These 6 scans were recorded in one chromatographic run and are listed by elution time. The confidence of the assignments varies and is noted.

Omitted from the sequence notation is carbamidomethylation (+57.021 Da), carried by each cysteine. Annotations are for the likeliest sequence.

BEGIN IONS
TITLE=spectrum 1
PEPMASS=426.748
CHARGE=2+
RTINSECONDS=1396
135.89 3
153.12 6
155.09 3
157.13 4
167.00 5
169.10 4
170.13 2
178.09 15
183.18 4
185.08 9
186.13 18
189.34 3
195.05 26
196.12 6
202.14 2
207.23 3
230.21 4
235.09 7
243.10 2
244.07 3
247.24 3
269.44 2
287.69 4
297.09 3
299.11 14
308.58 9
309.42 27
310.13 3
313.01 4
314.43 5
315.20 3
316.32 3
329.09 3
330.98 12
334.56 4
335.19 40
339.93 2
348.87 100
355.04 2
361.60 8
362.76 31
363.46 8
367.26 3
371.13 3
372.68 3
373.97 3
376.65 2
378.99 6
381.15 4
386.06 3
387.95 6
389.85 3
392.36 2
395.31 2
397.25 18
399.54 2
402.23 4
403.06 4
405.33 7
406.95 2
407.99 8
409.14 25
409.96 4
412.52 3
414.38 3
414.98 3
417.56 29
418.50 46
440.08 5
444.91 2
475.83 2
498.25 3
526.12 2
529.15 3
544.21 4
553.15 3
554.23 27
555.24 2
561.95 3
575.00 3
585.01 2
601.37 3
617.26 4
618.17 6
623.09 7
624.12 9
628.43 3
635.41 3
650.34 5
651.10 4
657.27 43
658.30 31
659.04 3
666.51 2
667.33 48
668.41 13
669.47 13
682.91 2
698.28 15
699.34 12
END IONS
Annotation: 153.12 = y1; 169.10 = b2-NH3; 186.13 = b2; 299.11 = b3; 335.19 = y3-H2O; 417.56 = precursor-H2O^2; 418.50 = precursor-NH3^2; 554.23 = y5; 555.24 = y5 13C; 667.33 = y6; 668.41 = y6 13C
Peptide: GQINSSIK[Label:13C(6)] (0.90)
Intensity explained: 27%
Protein match: Serpin B5 (Serpinb5, P70124)
Residues: 130-137

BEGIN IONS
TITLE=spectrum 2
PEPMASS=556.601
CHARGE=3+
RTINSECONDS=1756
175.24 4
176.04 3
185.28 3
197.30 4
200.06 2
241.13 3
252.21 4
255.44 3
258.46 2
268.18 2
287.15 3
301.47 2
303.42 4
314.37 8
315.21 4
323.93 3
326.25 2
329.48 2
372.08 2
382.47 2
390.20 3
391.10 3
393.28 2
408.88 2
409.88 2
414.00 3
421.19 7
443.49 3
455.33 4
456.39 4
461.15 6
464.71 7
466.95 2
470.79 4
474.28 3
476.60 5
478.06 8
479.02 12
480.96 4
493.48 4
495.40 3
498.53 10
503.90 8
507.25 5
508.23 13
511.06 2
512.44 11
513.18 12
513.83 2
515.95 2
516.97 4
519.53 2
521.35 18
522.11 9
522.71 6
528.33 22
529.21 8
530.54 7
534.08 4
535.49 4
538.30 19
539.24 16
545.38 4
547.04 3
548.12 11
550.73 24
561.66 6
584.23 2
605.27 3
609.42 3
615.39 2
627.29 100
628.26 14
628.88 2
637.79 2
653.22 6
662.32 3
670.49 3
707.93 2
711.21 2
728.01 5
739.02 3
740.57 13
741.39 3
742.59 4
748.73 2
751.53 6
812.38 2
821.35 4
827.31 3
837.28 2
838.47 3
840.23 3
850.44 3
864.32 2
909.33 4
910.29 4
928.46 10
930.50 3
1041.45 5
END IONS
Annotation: 512.44 = b10-H2O^2; 521.35 = b10^2; 528.33 = y4; 529.21 = y4 13C; 550.73 = precursor-H2O^3; 627.29 = y5; 628.26 = y5 13C; 740.57 = y6; 741.39 = y6 13C; 827.31 = b8; 928.46 = b9; 1041.45 = b10
Peptide: FNAHGDANTIVCNTK[Label:13C(6)] (0.99)
Intensity explained: 37%
Protein match: Galectin-1 (Lgals1, P16045)
Residues: 50-64

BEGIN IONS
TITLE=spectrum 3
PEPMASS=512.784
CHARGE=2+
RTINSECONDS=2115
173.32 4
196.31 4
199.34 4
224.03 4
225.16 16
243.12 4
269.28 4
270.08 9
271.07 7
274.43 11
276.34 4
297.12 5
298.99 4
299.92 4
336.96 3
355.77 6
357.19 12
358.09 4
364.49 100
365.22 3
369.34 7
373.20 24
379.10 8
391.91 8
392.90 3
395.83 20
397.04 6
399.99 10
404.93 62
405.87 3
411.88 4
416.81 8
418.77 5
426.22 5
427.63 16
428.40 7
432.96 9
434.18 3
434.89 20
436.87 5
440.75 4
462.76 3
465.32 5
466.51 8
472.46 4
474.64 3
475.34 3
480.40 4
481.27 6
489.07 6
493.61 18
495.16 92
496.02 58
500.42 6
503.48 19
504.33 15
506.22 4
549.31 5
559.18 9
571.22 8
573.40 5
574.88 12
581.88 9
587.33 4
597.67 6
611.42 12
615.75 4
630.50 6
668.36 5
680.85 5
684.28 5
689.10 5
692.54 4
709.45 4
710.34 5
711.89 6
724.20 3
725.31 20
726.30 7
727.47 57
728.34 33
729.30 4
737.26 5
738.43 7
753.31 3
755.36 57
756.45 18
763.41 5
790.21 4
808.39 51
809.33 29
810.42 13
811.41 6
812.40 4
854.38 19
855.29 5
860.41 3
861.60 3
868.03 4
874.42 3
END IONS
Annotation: 224.03 = y2; 270.08 = b3; 357.19 = b4; 358.09 = b4 13C; 426.22 = b5-H2O; 427.63 = y8^2; 559.18 = b6; 668.36 = y6; 755.36 = y7; 756.45 = y7 13C; 854.38 = y8 or b9-H2O
Peptide: GLVSSDELAK[Label:13C(6)] (0.50)

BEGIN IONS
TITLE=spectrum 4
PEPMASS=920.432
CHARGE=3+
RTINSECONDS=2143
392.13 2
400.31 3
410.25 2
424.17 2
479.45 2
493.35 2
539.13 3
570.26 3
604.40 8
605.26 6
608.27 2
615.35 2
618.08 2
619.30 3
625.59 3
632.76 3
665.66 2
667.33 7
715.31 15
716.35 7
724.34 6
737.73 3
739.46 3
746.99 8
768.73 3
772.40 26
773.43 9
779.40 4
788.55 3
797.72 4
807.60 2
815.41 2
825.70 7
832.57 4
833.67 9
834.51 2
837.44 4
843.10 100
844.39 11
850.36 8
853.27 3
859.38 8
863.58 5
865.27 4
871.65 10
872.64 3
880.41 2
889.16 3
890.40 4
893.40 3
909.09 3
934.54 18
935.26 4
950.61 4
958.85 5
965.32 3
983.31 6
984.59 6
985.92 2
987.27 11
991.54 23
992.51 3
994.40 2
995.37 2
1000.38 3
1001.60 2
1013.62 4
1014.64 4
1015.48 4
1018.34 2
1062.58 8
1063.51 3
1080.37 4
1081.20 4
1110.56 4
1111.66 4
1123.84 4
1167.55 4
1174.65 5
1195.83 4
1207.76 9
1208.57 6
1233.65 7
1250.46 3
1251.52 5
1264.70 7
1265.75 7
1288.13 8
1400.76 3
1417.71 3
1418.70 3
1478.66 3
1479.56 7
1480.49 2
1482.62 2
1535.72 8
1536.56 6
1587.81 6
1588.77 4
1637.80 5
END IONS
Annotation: 604.40 = y13^2; 715.31 = y7; 716.35 = y7 13C; 746.99 = y16^2; 772.40 = y8; 773.43 = y8 13C; 843.10 = y9; 871.65 = y19-H2O^2; 909.09 = y20^2; 987.27 = y21^2; 1000.38 = b11; 1013.62 = y11; 1110.56 = y12; 1111.66 = y12 13C; 1207.76 = y13; 1208.57 = y13 13C
Peptide: QGPSGSSGERGPP[Oxidation]GPMGPPGLAGPP[Oxidation]GESGR (0.65)

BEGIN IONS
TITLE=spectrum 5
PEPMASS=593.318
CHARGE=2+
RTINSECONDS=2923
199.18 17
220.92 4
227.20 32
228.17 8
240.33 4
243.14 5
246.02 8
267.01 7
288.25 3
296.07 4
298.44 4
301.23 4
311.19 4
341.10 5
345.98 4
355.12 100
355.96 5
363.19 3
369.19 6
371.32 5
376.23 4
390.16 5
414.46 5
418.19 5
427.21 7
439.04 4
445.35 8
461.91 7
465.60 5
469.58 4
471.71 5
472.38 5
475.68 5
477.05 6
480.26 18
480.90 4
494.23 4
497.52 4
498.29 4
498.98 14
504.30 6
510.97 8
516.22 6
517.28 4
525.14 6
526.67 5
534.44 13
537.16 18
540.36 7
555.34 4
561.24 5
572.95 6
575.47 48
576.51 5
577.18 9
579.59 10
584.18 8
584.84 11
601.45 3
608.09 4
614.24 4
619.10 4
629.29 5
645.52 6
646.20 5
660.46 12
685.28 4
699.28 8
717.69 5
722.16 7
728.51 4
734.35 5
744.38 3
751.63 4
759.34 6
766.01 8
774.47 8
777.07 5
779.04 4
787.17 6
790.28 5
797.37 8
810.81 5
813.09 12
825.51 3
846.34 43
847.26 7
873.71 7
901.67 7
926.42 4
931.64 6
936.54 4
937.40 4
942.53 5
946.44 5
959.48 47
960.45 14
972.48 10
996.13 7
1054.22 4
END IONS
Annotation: 199.18 = a2; 227.20 = b2; 240.33 = y2; 311.19 = y3; 427.21 = b4; 480.26 = y4-NH3 or y8^2; 537.16 = y9^2; 759.34 = y6; 846.34 = y7; 847.26 = y7 13C; 946.44 = b8; 959.48 = y8; 960.45 = y8 13C
Peptide: LLLSDM[Oxidation]WASK[Label:13C(6)] (0.98)
Intensity explained: 26%
Protein match: Plakophilin-1 (Pkp1, P97350)
Residues: 687-696

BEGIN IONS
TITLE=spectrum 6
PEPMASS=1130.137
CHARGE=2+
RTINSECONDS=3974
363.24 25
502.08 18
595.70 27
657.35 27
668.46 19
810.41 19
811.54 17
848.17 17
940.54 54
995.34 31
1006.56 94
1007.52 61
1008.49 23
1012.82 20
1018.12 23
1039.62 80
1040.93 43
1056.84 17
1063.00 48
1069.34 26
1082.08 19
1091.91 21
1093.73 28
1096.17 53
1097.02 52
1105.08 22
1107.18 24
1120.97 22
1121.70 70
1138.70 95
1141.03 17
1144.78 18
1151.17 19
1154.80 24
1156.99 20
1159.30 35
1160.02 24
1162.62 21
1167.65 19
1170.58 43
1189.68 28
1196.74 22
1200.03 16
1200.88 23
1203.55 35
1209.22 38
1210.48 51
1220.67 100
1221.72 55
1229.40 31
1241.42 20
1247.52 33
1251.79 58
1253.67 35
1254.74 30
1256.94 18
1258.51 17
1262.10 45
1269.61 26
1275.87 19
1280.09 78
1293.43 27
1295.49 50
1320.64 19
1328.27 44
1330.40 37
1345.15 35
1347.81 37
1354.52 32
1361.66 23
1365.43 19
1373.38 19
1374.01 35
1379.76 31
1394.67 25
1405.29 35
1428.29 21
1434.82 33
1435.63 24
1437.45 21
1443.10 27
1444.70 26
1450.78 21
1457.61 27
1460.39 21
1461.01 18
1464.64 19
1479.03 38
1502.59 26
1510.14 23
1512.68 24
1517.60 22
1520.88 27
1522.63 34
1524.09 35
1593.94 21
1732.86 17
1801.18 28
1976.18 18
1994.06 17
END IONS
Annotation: 363.24 = y3; 668.46 = b6; 810.41 = y7; 940.54 = b10; 1006.56 = y9; 1007.52 = y9 13C; 1039.62 = b11; 1120.97 = precursor-H2O^2; 1138.70 = b12; 1220.67 = y11; 1221.72 = y11 13C; 1253.67 = b13; 1254.74 = b13 13C; 1520.88 = y15; 1732.86 = b18-NH3
Peptide: LLEAQLASGGVVDPVNSVFLPK[Label:13C(6)] (0.90)
Intensity explained: 23%
Protein match: Desmoplakin (Dsp, E9Q557)
Residues: 2136-2157

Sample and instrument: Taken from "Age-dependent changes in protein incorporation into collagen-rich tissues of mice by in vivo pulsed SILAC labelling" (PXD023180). Source species: Mus musculus. Conditions of this sample: treatment: pulsed SILAC heavy lysine diet. Proteins were digested with trypsin. The spectra were recorded with CID fragmentation. Fragments were measured at unit resolution, so match them within 0.5 m/z.